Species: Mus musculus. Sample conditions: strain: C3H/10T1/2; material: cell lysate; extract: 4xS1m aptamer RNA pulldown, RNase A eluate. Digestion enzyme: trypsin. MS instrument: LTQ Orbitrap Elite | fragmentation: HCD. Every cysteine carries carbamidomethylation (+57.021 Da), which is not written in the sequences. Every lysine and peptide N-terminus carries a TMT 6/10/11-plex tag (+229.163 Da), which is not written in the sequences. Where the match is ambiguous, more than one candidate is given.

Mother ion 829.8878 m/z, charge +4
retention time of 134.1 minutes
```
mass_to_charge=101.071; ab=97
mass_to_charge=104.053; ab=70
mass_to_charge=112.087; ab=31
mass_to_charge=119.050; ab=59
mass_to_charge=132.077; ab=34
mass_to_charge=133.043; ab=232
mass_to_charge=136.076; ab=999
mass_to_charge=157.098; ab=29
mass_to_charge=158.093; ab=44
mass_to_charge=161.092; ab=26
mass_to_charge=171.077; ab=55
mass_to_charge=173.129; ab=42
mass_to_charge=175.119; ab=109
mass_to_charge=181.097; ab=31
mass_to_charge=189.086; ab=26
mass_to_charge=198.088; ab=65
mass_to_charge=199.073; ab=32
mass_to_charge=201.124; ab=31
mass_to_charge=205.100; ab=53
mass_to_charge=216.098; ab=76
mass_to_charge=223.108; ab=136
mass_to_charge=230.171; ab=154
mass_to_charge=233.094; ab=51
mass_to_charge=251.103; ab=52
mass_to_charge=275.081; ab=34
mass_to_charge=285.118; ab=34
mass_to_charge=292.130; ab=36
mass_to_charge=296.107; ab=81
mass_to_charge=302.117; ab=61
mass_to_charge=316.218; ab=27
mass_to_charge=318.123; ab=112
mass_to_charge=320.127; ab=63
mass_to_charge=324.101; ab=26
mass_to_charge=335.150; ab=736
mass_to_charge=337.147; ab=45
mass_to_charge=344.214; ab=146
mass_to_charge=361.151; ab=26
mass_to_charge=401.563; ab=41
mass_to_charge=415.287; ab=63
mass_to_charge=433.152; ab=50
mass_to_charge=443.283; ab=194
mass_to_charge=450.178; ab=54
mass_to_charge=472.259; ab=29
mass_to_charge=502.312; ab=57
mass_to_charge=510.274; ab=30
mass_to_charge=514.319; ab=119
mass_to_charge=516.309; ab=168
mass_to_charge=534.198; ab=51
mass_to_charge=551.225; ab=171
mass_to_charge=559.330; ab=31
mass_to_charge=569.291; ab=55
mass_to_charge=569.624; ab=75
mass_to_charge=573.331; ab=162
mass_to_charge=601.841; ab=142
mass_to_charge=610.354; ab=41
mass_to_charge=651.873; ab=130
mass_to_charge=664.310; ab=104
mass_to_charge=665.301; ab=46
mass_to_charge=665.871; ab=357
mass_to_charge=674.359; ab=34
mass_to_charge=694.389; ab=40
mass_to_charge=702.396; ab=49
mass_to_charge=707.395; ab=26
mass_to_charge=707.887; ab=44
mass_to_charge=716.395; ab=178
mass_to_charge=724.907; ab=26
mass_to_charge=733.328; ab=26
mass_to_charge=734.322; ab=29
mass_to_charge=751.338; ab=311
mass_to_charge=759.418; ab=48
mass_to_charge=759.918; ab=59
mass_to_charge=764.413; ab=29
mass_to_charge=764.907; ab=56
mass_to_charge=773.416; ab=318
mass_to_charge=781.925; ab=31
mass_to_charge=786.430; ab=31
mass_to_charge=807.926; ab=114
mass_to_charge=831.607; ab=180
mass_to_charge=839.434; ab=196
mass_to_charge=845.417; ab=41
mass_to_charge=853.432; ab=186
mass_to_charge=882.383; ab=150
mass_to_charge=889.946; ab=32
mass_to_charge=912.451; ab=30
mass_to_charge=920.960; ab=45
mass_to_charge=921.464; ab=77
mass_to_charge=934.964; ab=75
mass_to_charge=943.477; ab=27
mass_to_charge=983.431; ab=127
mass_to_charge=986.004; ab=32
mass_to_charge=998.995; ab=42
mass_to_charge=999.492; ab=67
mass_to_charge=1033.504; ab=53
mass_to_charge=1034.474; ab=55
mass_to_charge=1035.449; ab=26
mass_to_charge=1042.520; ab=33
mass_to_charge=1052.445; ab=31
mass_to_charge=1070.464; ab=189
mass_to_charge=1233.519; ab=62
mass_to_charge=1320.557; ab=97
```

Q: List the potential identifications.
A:
* NVACKNGQTNCYQSYSTMSITDCR, probability 99%

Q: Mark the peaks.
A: imm. Q at 101.071; imm. M at 104.053; imm. R-NH3 at 112.087; imm. C(cam) at 133.043; imm. Y at 136.076; y(1)-NH3 at 158.093; internal ST-CO at 161.092; internal ST-H2O at 171.077; internal SI-CO at 173.129; y(1) at 175.119; internal ST at 189.086; internal TN-H2O at 198.088; internal SI at 201.124; internal TM-CO at 205.100; internal TN at 216.098; internal SY-CO at 223.108; whole tag at 230.171; internal TM at 233.094; internal SY at 251.103; internal NC at 275.081; internal YQ at 292.130; internal CY-CO at 296.107; internal STM-H2O at 302.117; a(1) at 316.218; y(2)-NH3 at 318.123; internal STM at 320.127; internal CY at 324.101; y(2) at 335.150; b(1) at 344.214; a(2) at 415.287; y(3)-NH3 at 433.152; b(2) at 443.283; y(3) at 450.178; b(3) at 514.319; b(5) 2+ at 516.309; y(4)-NH3 at 534.198; y(4) at 551.225; b(6) 2+ at 573.331; b(7) 2+ at 601.841; y(5) at 664.310; b(8) 2+ at 665.871; b(9)-H2O 2+ at 707.395; b(9)-NH3 2+ at 707.887; b(9) 2+ at 716.395; y(6)-H2O at 733.328; y(6)-NH3 at 734.322; y(6) at 751.338; b(10)-H2O 2+ at 764.413; b(10)-NH3 2+ at 764.907; b(10) 2+ at 773.416; b(11) 2+ at 853.432; y(7) at 882.383; b(12) 2+ at 934.964; y(8) at 983.431; b(13) 2+ at 998.995; b(13) 2+ isotope at 999.492; b(14)-H2O 2+ at 1033.504; y(9)-H2O at 1052.445; y(9) at 1070.464; y(10) at 1233.519; y(11) at 1320.557

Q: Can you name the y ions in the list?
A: y1, y2, y3, y4, y5, y6, y7, y8, y9, y10 and y11.

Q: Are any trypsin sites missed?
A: 1 (after K5).

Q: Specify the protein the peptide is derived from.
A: Ribonuclease pancreatic (RNASE1, P61823, Bos taurus), residues 88 to 111.

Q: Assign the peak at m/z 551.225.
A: Peak m/z 551.225 -> y(4): the last 4 residues (TDCR), charge 1+.